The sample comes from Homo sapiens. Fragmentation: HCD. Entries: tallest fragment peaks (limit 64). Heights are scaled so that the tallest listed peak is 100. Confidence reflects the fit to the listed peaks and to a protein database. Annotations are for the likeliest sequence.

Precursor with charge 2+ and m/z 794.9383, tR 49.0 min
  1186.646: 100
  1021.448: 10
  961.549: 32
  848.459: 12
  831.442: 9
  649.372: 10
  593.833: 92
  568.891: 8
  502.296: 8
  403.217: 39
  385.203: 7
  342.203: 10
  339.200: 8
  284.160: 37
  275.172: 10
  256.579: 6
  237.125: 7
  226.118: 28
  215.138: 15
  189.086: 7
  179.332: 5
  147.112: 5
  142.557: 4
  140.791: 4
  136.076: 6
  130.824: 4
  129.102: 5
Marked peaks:
147.112  y1
275.172  y2
502.296  y4
649.372  y5
848.459  y7
961.549  y8
1186.646  y10
593.833  y10 2+
189.086  b2
403.217  b4
129.102  y1-H2O
831.442  y7-NH3
284.160  b3-H2O
385.203  b4-H2O
215.138  internal-TI
226.118  internal-PQ
339.200  internal-PQI
Top candidate: STITPQIQAFNLQK (0.99)
Modified residues: none; Molecular formula: C71H117N19O22; Matched intensity: 87%; Measured neutral mass: 1587.862 Da; Residues whose order the peaks leave open: S1-T2, I3-T4, P5-Q6, Q8-A9, N11-L12